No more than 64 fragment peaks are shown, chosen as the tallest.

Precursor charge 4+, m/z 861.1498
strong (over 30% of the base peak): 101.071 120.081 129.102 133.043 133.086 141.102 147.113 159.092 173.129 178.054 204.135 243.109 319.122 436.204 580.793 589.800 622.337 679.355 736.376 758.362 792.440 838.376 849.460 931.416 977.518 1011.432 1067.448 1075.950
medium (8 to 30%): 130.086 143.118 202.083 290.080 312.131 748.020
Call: (+57.02)-KGFAFAGLQNSIEC(+57.02)WC(+57.02)GNQFGRYGSLSSDK, probability 0.30
Measured neutral mass: 3440.570 Da
Peak annotations: 101.071 [Imm-Q], 120.081 [Imm-F], 129.102 [y1-H2O], 130.086 [y1-NH3], 133.043 [Imm-C(cam)], 147.113 [y1], 159.092 [Imm-W], 202.083 [internal NS], 243.109 [internal QN], 290.080 [internal EC(+57.02)], 436.204 [y4], 580.793 [b11-H2O^2+], 589.800 [b11^2+], 679.355 [b6], 736.376 [b7], 758.362 [y14^2+], 838.376 [y15^2+], 849.460 [b8], 931.416 [y16^2+], 977.518 [b9], 1011.432 [y17^2+], 1067.448 [y18-NH3^2+], 1075.950 [y18^2+]

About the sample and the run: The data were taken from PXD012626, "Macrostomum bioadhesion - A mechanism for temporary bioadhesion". The sample analysed here came from Macrostomum lignano. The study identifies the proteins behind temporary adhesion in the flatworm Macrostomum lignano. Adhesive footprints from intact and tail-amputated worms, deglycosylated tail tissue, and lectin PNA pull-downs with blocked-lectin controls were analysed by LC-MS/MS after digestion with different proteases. Conditions of this sample: strain: DV1; material: adhesive footprints. The proteins had been digested by trypsin. MS2 spectra: HCD, acquired on Q Exactive.